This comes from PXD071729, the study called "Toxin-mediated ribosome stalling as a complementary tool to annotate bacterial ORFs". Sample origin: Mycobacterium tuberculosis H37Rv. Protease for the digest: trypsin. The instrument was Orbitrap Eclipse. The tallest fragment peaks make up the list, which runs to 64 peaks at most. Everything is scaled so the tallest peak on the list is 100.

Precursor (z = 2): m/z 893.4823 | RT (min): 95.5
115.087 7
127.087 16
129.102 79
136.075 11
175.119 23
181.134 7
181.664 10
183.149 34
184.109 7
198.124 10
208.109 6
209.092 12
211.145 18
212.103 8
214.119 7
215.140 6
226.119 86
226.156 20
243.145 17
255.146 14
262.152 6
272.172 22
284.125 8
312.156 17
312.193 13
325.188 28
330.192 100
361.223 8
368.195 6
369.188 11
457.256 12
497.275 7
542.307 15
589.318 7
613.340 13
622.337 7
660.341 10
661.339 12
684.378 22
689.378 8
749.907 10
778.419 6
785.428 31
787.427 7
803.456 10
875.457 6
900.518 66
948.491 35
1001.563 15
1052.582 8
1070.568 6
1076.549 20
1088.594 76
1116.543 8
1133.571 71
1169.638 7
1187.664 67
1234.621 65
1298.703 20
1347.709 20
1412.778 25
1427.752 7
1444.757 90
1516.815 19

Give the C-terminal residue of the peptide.
Arginine, symbol R.

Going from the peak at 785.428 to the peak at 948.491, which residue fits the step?
The residue mass of tyrosine (Y) is 163.063, which matches the gap of 163.063.

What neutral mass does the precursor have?
Result 1784.950 Da; calc: (m/z − 1.00728) × 2.

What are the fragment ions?
175.119 y1; 272.172 y2; 542.307 y5; 613.340 y6; 684.378 y7; 785.428 y8; 948.491 y9; 1076.549 y10; 1133.571 y11; 1234.621 y12; 1347.709 y13; 1444.757 y14; 214.119 b2; 255.146 y2-NH3; 369.188 y3-NH3; 1116.543 y11-NH3; 778.419 y15-NH3++; 325.188 b3-NH3; 312.193 int PLT; 368.195 int GVNP; 497.275 int PLTGQ; 660.341 int PLTGQY; 136.075 imm. Y

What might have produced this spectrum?
VNKPLTGQYTAAGVNPR - high

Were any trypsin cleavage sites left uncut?
Missed sites: 0.

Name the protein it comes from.
Large ribosomal subunit protein uL3 (rplC, P9WH87), residues 62 to 78.

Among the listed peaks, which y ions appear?
y1, y2, y5, y6, y7, y8, y9, y10, y11, y12, y13 and y14.

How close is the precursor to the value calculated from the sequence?
Theoretical m/z = 893.4839, thus error = -1.8 ppm.